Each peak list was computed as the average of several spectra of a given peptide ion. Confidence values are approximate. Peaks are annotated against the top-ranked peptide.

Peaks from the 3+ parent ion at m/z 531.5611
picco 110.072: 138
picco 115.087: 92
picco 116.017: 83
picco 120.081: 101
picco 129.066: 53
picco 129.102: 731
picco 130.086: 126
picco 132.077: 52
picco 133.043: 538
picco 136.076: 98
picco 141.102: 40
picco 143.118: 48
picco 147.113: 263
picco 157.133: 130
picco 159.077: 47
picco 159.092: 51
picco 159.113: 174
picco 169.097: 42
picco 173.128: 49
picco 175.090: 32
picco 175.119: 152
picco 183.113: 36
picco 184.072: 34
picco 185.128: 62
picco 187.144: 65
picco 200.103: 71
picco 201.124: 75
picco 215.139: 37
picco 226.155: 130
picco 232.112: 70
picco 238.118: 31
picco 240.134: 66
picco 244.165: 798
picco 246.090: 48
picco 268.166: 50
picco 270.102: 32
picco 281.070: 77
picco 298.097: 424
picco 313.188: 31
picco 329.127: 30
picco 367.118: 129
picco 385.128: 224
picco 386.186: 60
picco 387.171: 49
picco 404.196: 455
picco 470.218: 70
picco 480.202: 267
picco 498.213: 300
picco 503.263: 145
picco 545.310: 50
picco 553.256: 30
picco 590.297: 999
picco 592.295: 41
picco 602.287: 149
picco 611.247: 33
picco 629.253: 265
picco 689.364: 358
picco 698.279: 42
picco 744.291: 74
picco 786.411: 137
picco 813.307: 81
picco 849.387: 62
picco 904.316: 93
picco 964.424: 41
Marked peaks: 110.072 Imm-H; 129.102 y1-H2O; 130.086 y1-NH3; 133.043 a1; 147.113 y1; 173.128 int. SI-CO; 183.113 int. SI-H2O; 201.124 int. SI; 226.155 y2-H2O; 244.165 y2; 270.102 a2; 298.097 b2; 367.118 b3-H2O; 385.128 b3; 386.186 y3-H2O; 387.171 y3-NH3; 404.196 y3; 470.218 a4; 480.202 b4-H2O; 498.213 b4; 503.263 y4; 590.297 y5; 611.247 b5-H2O; 629.253 b5; 689.364 y6; 849.387 y7; 904.316 b7; 964.424 y8
Possible sequences:
- C[+57.0215]HSIMN[+0.9840]C[+57.0215]VSVC[+57.0215]PK (0.99)
Mods: carbamidomethylation on C1, deamidation on N6, carbamidomethylation on C7 and carbamidomethylation on C11 | Molecular formula: C63H105N19O21S4 | Bonds covered: 11 of 12

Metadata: organism=Escherichia coli. The spectra were recorded with HCD fragmentation.